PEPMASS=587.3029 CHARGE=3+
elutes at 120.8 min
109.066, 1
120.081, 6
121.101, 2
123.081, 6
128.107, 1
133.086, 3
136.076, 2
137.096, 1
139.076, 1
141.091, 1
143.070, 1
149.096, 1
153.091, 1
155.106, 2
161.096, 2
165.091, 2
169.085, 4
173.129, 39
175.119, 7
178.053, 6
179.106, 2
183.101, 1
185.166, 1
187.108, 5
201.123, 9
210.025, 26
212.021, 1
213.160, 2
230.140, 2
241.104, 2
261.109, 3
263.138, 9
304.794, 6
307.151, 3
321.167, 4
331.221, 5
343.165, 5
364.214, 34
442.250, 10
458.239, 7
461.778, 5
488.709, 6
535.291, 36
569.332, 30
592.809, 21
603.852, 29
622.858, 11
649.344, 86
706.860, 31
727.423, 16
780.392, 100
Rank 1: SIFDIDNIDIGPERR (confidence 0.99)
Molecular formula: C76H122N22O26 | Monoisotopic mass: 1758.8901 Da | Error: -1.8 ppm | Backbone bonds with an ion: 8 of 14 | Organism: Chlamydomonas reinhardtii | Precursor neutral mass: 1758.887 Da
Fragment assignments:
- 780.39: y13++
- 649.34: y11++
- 173.13: a2
- 535.29: y9++
- 364.21: y6++
- 706.86: y12++
- 592.81: y10++
- 727.42: y6
- 442.25: y3-H2O
- 201.12: b2
- 175.12: y1
- 120.08: immonium F
- 331.22: y2

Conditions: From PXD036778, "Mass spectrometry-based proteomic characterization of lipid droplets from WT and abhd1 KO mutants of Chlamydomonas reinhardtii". Derived from Chlamydomonas reinhardtii. Sample conditions: material: isolated lipid droplets; treatment: nitrogen starvation; genotype: abhd1-1 knockout. Digestion: trypsin. The mass spectrometer used for acquisition was Q Exactive HF.